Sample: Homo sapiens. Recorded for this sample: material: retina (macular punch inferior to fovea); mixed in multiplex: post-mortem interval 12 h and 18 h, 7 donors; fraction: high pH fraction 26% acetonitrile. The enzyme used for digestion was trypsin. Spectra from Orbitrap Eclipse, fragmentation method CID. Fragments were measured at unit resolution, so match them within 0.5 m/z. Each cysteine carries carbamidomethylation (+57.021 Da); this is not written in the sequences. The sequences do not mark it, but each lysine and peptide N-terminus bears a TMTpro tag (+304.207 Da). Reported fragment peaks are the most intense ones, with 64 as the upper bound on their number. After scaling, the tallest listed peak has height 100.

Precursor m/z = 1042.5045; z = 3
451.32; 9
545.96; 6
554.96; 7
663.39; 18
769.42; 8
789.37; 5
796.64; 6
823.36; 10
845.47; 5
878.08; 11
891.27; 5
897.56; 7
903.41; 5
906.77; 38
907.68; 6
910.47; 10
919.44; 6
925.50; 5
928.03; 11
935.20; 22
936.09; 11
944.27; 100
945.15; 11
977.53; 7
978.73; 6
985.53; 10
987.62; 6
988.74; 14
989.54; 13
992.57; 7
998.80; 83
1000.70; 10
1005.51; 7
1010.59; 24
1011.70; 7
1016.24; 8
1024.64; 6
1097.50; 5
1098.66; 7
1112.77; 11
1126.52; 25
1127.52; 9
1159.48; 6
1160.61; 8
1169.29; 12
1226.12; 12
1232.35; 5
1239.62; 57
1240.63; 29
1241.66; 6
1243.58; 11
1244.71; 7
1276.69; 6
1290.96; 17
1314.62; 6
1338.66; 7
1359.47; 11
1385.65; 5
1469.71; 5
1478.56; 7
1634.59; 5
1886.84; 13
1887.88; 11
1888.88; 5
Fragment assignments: 789.37 is y6; 1243.58 is y10; 1314.62 is y11 +A; 1385.65 is y12 +A; 1886.84 is y17; 1000.70 is y18++ +L; 663.39 is b4; 823.36 is b5 +C; 910.47 is b6 +S; 1126.52 is b8 +SE; 1239.62 is b9 +L; 1112.77 is b19++; 1169.29 is b20++ +L; 1226.12 is b21++ +N; 1290.96 is b22++ +E; 1359.47 is b23++ +H; 998.80 is b25+++ +LY; 897.56 is b15-H2O++; 906.77 is b15++ or b23+++; 944.27 is y17++ or b24+++; 1127.52 is b8 13C; 1240.63 is b9 13C; 1244.71 is y10 13C; 1887.88 is y17 13C
Peptide: SGTICSSELPGAFEAAGFHLNEHLYN
Estimated confidence: 99%
Chemical formula: C132[13C]7H206N34[15N]2O44S
Calculated mass: 3124.4885 Da
Precursor error: +1.0 ppm
Matched intensity: 61%
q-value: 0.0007
Taxon: Homo sapiens
Peptide ends: one end was not made by the enzyme